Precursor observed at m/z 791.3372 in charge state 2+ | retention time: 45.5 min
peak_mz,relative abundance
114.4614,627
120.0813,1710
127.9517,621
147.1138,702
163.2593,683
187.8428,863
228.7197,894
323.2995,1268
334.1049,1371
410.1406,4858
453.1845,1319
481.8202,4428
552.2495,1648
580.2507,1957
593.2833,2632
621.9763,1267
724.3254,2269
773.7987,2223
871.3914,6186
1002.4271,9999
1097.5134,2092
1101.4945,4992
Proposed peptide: FDM[Oxidation]AVMFMSETEK
Estimated confidence: 99%
Not ruled out: n/a
Modifications: oxidation on M3
Error: +2.4 ppm
Matched intensity: 68%
Cleavages seen: 7 of 12
Source protein: RNA polymerase II-associated protein 3 (RPAP3, Q9H6T3)
Protein's organism: Homo sapiens
Residues whose order the peaks leave open: F1-M3, S9-E12
Fragment ions: 1002.4271 is y(8), 871.3914 is y(7), 1101.4945 is y(9), 410.1406 is b(3), 593.2833 is y(5), 724.3254 is y(6), 580.2507 is b(5), 120.0813 is immonium F, 552.2495 is a(5), 147.1138 is y(1)

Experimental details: The sample material stems from Homo sapiens. Proteins were cut into peptides with trypsin. For these spectra the fragmentation method was HCD.